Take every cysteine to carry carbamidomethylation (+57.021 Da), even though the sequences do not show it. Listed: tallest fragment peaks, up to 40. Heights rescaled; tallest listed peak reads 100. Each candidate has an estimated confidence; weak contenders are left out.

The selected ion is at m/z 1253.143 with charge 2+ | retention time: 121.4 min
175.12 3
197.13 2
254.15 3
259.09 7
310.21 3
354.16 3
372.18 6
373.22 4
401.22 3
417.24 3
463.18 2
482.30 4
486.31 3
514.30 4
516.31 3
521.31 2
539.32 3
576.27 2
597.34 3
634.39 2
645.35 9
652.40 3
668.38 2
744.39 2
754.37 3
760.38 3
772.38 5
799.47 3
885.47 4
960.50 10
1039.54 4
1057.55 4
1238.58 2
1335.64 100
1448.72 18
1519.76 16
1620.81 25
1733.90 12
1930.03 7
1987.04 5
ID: EEIFGPVLTAIPYDTVDEVIER (firm)
Molecular formula: C114H177N25O38; Share of listed intensity explained: 90%; Cleavages seen: 16 of 21; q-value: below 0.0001; Stretches of unproven order: P6-V7, Y13-D14, T15-V16, I20-E21
Fragment annotation:
175.12: y1
417.24: y3
516.31: y4
645.35: y5
760.38: y6
960.50: y8
1238.58: y10
1335.64: y11
1448.72: y12
1519.76: y13
1620.81: y14
1733.90: y15
1930.03: y17
1987.04: y18
259.09: b2
372.18: b3
576.27: b5
772.38: b7
885.47: b8
1057.55: b10
354.16: b3-H2O
754.37: b7-H2O
1039.54: b10-H2O
744.39: a7
197.13: int PV
254.15: int GPV
310.21: int PVL
401.22: int FGPV
482.30: int PVLTA

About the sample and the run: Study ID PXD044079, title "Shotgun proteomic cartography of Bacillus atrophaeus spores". Source species: Bacillus atrophaeus ATCC 9372. Sample details: strain: ATCC 9372; material: spores; extract: SDS-PAGE single band, trypsin digest. Protein cleavage by trypsin. Note that the instrument was Q Exactive HF.